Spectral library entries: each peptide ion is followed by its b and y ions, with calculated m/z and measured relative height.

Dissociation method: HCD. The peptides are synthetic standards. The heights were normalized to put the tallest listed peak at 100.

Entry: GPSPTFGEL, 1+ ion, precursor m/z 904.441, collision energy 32
155.08 10 b2
242.11 17 b3
261.14 3 y2
318.17 6 y3
339.17 6 b4
440.21 17 b5
465.23 19 y4
566.28 4 y5
587.28 19 b6
644.30 8 b7
663.33 100 y6
750.37 6 y7
773.35 12 b8
847.42 3 y8

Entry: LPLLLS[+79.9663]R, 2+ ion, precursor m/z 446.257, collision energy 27
175.12 7 y1
211.14 100 b2
324.23 32 b3
342.12 4 y2
389.71 59 y6²⁺
437.31 8 b4
455.20 4 y3
568.29 15 y4
681.37 19 y5
778.42 21 y6

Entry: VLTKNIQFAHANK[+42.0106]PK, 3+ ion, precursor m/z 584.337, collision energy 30
147.11 4 y1
213.16 21 b2
244.17 17 y2
314.21 3 b3
368.71 17 y6²⁺
399.25 3 b7²⁺
404.23 4 y7²⁺
414.27 2 y3
477.76 4 y8²⁺
528.31 8 y4
541.79 5 y9²⁺
556.35 1 b5
576.83 4 b10²⁺
598.33 10 y10²⁺
599.35 19 y5
612.35 1 b11²⁺
655.35 43 y11²⁺
669.43 1 b6
719.40 32 y12²⁺
736.41 24 y6
754.42 8 b13²⁺
769.93 100 y13²⁺
797.49 4 b7
807.45 12 y7
826.47 15 y14²⁺
944.56 1 b8
954.52 14 y8
1015.59 5 b9
1082.57 5 y9
1195.66 3 y10
1309.70 3 y11

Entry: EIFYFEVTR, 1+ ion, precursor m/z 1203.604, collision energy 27
175.12 100 y1
243.13 18 b2
276.17 18 y2
375.24 90 y3
390.20 46 b3
504.28 15 y4
553.27 36 b4
700.33 24 b5
829.38 76 b6
928.45 30 b7
1029.49 21 b8
1074.56 76 y8

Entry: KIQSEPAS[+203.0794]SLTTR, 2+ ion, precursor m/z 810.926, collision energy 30
175.12 3 y1
242.19 8 b2
370.24 13 b3
377.21 2 y3
457.28 4 b4
586.32 33 b5
867.44 4 y6
938.48 2 y7
1035.53 100 y8
1164.57 14 y9
1251.61 31 y10
1379.66 32 y11
1492.75 9 y12

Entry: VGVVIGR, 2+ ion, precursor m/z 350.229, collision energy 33
157.10 21 b2
175.12 99 y1
232.14 16 y2
256.17 23 b3
345.22 42 y3
444.29 68 y4
543.36 22 y5
600.38 100 y6

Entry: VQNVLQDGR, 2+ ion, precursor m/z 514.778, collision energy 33
175.12 6 y1
228.13 44 b2
232.14 26 y2
342.18 24 b3
347.17 10 y3
441.25 6 b4
465.24 3 y8²⁺
475.23 24 y4
588.31 56 y5
687.38 19 y6
801.42 100 y7
929.48 4 y8